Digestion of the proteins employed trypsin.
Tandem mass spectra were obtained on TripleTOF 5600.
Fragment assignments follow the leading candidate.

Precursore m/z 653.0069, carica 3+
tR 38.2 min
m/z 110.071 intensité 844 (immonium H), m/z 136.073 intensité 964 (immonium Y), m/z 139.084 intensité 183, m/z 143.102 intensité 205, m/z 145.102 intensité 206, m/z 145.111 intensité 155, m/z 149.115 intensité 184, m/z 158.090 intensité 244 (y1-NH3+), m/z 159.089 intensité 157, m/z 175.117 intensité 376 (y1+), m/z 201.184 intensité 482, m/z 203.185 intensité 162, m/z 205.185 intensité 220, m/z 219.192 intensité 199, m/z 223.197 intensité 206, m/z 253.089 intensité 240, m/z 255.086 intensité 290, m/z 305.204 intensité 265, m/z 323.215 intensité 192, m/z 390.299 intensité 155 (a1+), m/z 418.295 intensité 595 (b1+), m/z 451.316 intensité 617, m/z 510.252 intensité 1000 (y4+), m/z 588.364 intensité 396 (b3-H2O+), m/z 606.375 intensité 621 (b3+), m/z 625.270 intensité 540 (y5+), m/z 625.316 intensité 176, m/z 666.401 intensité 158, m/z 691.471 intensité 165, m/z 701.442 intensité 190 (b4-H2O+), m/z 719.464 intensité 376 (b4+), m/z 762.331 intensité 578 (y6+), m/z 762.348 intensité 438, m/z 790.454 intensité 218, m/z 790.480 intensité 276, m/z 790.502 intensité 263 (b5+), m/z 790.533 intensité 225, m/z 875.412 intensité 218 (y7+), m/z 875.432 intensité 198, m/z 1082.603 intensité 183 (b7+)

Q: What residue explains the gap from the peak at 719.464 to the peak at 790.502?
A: The gap equals 71.038 and corresponds to alanine (A), which has a residue mass of 71.037.

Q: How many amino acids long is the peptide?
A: A total of 14 residues.

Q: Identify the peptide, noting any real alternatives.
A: (itraq8)-ITSLAYEIHDGMFR, confident, 99%

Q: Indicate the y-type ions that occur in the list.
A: y1, y4, y5, y6 and y7.

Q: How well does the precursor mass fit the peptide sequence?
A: Since the calculated m/z is 653.0100, the error works out to -4.8 ppm.

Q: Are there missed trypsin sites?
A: Zero missed sites.